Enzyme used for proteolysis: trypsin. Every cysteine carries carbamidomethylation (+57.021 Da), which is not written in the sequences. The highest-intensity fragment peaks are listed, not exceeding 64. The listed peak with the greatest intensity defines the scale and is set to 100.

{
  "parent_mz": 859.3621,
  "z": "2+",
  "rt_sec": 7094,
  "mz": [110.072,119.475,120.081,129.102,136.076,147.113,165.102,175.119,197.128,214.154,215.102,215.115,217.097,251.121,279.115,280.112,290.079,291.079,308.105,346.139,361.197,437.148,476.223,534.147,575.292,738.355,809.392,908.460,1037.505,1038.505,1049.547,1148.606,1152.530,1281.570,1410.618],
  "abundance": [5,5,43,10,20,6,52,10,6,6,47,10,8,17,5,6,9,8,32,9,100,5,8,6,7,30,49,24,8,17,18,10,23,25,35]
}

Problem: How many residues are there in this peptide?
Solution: Residues: 13.

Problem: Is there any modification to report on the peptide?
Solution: Yep: deamidation on N5.

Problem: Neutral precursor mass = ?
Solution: 1716.710 Da, obtained as 2 × (m/z − 1.00728).

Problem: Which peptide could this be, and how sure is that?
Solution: FCEEN[Deamidated]EVAYVDWR 99%

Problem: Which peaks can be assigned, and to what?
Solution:
ion	m/z
imm(F)	120.081
imm(Y)	136.076
y1	175.119
internal VD	215.102
a2	280.112
internal CE	290.079
b2	308.105
y2	361.197
b3	437.148
y3	476.223
internal CEEN[Deamidated]	534.147
y4	575.292
y5	738.355
y6	809.392
y7	908.460
y8	1037.505
y9	1152.530
y10	1281.570
y11	1410.618

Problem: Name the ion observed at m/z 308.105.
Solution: The annotation at m/z 308.105 is b2, which stands for the first 2 residues (FC), charge 1+.